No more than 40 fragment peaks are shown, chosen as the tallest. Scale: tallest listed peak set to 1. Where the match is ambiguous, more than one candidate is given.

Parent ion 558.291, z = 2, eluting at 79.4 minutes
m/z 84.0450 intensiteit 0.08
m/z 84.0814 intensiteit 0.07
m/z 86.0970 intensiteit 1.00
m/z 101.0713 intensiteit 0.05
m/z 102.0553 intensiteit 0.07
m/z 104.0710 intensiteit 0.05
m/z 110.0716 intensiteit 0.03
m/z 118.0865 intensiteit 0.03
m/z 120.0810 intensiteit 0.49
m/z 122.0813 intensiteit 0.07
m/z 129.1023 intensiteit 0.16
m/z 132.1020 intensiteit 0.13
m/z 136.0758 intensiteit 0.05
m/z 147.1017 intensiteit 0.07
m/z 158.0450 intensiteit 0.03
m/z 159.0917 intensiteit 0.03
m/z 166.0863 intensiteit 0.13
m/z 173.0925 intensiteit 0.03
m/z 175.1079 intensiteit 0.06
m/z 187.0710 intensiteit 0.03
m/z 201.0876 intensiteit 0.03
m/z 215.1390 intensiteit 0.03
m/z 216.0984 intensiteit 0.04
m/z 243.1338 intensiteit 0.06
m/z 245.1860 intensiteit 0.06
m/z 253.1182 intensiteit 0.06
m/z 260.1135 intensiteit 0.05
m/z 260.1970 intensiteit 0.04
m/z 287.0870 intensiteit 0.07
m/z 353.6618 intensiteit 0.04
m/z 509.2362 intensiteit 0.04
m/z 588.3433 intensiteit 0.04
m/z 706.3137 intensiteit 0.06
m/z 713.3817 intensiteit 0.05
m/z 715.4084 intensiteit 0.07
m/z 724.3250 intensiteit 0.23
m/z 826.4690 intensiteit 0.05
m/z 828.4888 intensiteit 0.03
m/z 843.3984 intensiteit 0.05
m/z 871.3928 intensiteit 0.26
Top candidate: HELESQFIL
ID confidence: 99%
Elemental formula: C51H78N12O16; Share of listed intensity explained: 68%; Cleavages seen: 4 of 8; Precursor neutral mass: 1114.567 Da
Interpreted peaks:
84.0450 → imm E-18
86.0970 → imm L/I
101.0713 → imm Q
102.0553 → imm E
110.0716 → imm H
120.0810 → imm F
132.1020 → y1
215.1390 → int(EL-28)
216.0984 → int(SQ)
243.1338 → int(EL)
245.1860 → y2
353.6618 → b6-18^2
509.2362 → b4
706.3137 → b6-18
724.3250 → b6
843.3984 → a7
871.3928 → b7

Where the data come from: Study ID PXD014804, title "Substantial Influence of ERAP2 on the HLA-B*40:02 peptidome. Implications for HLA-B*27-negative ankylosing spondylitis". Taxonomy: Homo sapiens. Sample conditions: strain: HMy2.C1R transfected with HLA-B*40:02; material: B lymphoblastoid cells; extract: HLA class I-bound peptides (W6/32 immunoaffinity, acid elution). Enzyme: none (no digestion step). Instrument: Q Exactive; fragmentation: HCD.